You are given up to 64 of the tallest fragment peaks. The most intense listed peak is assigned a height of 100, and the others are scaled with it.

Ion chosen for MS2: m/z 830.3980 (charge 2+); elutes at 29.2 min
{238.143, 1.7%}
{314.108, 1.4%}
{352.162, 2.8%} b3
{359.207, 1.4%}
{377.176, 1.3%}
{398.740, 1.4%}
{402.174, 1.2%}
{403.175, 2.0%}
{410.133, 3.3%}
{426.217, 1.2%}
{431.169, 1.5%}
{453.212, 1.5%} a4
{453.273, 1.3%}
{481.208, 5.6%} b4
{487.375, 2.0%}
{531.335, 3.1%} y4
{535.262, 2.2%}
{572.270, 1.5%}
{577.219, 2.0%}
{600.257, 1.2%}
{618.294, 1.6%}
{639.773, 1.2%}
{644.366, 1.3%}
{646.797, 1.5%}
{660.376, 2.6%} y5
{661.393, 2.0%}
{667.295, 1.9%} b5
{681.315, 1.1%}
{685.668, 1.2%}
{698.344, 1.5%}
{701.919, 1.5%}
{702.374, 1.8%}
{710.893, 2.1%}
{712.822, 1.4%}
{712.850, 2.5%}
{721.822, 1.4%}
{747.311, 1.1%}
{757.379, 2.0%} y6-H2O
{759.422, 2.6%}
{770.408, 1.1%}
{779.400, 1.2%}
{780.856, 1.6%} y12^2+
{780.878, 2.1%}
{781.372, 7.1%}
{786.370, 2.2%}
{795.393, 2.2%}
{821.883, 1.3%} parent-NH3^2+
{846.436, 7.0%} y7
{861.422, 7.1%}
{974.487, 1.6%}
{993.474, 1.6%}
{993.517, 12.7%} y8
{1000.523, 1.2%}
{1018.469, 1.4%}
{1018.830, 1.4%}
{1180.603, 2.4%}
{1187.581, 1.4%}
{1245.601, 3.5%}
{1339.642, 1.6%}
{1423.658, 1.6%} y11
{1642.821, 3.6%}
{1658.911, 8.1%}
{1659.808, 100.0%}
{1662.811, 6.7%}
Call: VHDEWFADEEKVR [0.99]
Modified residues: none
Precursor error: +7.6 ppm
Cleavages seen: 8 of 12
Precursor neutral mass: 1658.781 Da

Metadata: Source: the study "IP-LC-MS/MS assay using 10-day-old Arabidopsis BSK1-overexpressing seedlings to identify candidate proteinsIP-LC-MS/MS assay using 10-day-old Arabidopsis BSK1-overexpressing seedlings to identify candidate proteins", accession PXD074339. Species sampled: Arabidopsis thaliana. The sample: material: seedlings; time: 10 days; extract: anti-GFP immunoprecipitation. The digesting enzyme was trypsin. Fragmentation by CID; spectra measured on timsTOF Pro.